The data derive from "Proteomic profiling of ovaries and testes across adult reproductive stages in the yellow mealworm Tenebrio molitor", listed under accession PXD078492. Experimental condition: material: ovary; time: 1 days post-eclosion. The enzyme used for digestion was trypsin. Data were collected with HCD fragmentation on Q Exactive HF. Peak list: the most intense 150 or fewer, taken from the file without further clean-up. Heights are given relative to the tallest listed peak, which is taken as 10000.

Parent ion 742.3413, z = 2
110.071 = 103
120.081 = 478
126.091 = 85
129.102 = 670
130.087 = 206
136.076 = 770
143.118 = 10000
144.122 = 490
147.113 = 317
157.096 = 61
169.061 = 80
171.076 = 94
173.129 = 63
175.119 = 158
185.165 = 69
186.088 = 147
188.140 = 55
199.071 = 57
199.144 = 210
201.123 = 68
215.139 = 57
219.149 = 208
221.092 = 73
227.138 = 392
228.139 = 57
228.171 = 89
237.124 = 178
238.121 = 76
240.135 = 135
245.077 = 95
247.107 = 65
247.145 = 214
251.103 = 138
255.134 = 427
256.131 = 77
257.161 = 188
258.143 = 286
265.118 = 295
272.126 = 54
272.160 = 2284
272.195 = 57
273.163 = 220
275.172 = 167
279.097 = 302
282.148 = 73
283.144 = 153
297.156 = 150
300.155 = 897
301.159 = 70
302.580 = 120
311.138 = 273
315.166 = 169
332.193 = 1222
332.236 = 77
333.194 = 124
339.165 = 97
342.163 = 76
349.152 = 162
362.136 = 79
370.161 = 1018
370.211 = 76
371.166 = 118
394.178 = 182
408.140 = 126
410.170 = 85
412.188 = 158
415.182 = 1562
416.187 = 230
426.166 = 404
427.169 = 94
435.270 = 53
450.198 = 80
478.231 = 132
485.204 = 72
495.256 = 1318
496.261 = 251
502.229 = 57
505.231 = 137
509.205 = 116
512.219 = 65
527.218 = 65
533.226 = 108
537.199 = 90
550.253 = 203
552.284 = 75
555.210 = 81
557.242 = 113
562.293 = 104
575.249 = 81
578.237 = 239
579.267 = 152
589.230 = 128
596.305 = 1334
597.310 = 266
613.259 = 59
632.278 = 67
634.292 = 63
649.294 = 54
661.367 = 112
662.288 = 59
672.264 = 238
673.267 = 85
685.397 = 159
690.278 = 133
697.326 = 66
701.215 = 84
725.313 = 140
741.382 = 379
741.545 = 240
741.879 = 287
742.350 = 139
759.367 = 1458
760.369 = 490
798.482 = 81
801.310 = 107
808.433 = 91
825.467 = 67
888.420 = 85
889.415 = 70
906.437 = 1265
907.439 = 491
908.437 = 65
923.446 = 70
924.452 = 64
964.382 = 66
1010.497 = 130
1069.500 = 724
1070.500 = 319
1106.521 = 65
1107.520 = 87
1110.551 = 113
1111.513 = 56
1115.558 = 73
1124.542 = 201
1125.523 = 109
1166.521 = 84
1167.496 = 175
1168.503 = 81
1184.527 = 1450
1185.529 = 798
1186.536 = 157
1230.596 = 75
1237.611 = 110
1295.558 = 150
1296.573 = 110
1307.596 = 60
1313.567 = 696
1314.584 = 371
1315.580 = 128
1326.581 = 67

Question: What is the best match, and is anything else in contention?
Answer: [Carbamidomethyl]-LEDYFYTYGQK
Certainty: 85%
Could also be: n/a

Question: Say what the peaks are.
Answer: 120.081 = F immonium, 129.102 = y1-H2O, 130.087 = y1-NH3, 136.076 = Y immonium, 143.118 = a1, 144.122 = a1 13C, 147.113 = y1, 186.088 = int GQ, 221.092 = int YG, 237.124 = int YT-CO, 245.077 = int ED, 247.107 = int YT-H2O, 251.103 = int DY-CO, 257.161 = y2-H2O, 258.143 = y2-NH3, 265.118 = int YT, 272.160 = a2, 273.163 = a2 13C, 275.172 = y2, 279.097 = int DY, 282.148 = b2-H2O, 283.144 = int YF-CO, 300.155 = b2, 301.159 = b2 13C, 311.138 = int YF, 315.166 = y3-NH3, 332.193 = y3, 333.194 = y3 13C, 349.152 = int YGQ, 394.178 = int FYT-H2O, 408.140 = int EDY, 412.188 = int FYT, 415.182 = b3, 416.187 = b3 13C, 426.166 = int DYF, 427.169 = int DYF 13C, 450.198 = int TYGQ, 478.231 = y4-NH3, 485.204 = int YTYG, 495.256 = y4, 496.261 = y4 13C, 555.210 = int EDYF, 575.249 = int YFYT, 589.230 = int DYFY, 596.305 = y5, 597.310 = y5 13C, 725.313 = b5, 759.367 = y6, 760.369 = y6 13C, 888.420 = y7-H2O, 906.437 = y7, 907.439 = y7 13C, 908.437 = y7 13C2, 1069.500 = y8, 1070.500 = y8 13C, 1166.521 = y9-H2O, 1167.496 = y9-NH3, 1168.503 = y9-NH3 13C, 1184.527 = y9, 1185.529 = y9 13C, 1186.536 = y9 13C2, 1295.558 = y10-H2O, 1296.573 = y10-H2O 13C, 1313.567 = y10

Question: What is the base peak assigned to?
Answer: m/z 143.118 is identified as a1, representing the first residue (L), charge 1+, minus CO.